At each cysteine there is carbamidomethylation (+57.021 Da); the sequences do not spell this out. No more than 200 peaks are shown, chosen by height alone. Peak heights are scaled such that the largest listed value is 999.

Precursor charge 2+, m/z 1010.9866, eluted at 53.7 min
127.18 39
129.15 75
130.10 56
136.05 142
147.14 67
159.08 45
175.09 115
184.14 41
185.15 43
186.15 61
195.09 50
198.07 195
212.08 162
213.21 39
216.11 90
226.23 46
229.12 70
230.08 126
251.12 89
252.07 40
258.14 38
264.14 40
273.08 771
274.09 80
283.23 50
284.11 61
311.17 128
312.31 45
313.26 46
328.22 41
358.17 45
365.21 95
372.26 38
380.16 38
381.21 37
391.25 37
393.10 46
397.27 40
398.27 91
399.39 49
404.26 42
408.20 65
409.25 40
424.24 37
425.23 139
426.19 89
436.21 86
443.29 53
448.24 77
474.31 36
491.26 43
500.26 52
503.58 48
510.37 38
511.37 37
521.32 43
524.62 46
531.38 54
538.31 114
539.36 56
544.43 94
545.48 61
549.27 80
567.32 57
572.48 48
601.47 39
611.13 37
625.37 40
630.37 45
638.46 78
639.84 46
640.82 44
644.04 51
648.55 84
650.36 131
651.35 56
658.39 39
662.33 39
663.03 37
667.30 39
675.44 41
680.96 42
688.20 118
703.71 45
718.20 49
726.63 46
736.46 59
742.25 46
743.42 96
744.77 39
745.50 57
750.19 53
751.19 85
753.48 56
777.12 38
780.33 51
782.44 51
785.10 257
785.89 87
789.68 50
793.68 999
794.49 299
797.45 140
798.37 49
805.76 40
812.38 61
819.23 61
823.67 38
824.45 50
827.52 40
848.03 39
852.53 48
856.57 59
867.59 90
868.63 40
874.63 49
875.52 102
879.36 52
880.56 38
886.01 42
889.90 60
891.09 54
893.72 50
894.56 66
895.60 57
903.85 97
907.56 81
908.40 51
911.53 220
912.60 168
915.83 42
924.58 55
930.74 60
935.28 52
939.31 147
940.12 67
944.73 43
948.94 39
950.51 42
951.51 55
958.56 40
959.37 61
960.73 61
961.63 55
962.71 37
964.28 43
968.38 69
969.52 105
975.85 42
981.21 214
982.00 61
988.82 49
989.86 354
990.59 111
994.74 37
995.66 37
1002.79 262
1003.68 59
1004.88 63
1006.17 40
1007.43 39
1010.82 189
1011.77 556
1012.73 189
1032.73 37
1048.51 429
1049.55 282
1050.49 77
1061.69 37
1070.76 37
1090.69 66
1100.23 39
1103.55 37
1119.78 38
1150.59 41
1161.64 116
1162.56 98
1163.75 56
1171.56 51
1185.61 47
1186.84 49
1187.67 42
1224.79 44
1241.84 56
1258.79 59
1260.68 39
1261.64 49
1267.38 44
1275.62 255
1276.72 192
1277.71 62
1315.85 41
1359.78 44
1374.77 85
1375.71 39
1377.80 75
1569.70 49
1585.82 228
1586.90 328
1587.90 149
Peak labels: 175.09 y1 | 448.24 y3 | 549.27 y4 | 650.36 y5 | 797.45 y6 | 911.53 y7 | 1048.51 y8 | 1161.64 y9 | 1275.62 y10 | 1374.77 y11 | 688.20 y11++ | 1585.82 y13 | 793.68 y13++ | 939.31 y16++ | 216.11 b2 | 273.08 b3 | 436.21 b4 | 198.07 b2-H2O | 630.37 b6-NH3 | 408.20 a4 | 136.05 imm Y | 159.08 imm W | 651.35 y5 isotope | 798.37 y6 isotope | 1049.55 y8 isotope | 1162.56 y9 isotope | 1276.72 y10 isotope | 1375.71 y11 isotope
Peptide call: (carb)-TAGYPNVNIHNFTTSWR - probable, 90%
Formula: C90H129N27O27
Calculated monoisotopic mass: 2019.9551 Da
Precursor mass error: +1.7 ppm
Explained intensity: 31%
Bond coverage: 14 of 16
Species: Mus musculus
Neutral mass: 2019.959 Da
Stretches of unproven order: P5-N6, S15-W16

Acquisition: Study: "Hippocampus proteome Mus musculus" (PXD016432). The sample was sourced from Mus musculus. Protease: trypsin. Mass spectrometer: Orbitrap Fusion ETD. Fragmentation method: HCD. Fragments were measured at unit resolution, so match them within 0.5 m/z.